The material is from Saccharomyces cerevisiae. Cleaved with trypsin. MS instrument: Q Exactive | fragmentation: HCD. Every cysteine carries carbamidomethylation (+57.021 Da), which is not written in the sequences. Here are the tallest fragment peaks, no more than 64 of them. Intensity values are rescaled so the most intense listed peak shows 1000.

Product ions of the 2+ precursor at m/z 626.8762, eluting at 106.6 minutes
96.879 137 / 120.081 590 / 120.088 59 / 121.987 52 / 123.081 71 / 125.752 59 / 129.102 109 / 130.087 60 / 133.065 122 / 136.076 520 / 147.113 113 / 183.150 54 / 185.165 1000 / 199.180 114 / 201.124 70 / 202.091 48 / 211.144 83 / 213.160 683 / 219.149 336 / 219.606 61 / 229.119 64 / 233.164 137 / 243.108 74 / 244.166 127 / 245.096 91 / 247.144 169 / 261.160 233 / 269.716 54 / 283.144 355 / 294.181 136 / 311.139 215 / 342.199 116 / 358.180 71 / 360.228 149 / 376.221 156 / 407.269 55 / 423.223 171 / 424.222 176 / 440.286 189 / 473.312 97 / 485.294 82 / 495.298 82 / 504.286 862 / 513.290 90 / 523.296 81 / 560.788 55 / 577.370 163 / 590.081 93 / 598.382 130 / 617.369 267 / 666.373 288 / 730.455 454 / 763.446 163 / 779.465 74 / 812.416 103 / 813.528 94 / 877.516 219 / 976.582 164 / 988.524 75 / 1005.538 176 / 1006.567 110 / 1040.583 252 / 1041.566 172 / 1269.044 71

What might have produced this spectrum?
LVYFIIPM[+15.9949]LK - 99%

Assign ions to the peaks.
a2 185.165; y4 504.286; b2 213.160; imm F 120.081; imm Y 136.076; y6 730.455; YF-CO internal 283.144; y5 617.369; y8 1040.583; FI internal 261.160; y7 877.516; YF internal 311.139; y4-CH4SO 440.286; YFI internal 424.222; y8-CH4SO 976.582; b3 376.221; FI-CO internal 233.164; y1 147.113; y1-H2O 129.102; y7-CH4SO 813.528; PM[+15.9949] internal 245.096; IP internal 211.144; a4 495.298; b4 523.296; IPM[+15.9949] internal 358.180; y1-NH3 130.087; IP-CO internal 183.150

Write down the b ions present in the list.
b2, b3 and b4.

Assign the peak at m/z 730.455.
Ion: y6. m/z: 730.455. Corresponds to the last 6 residues (IIPMLK), charge 1+.

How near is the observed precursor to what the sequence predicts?
Since the calculated m/z is 626.8723, the error works out to +6.2 ppm.

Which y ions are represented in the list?
y1, y4, y5, y6, y7 and y8.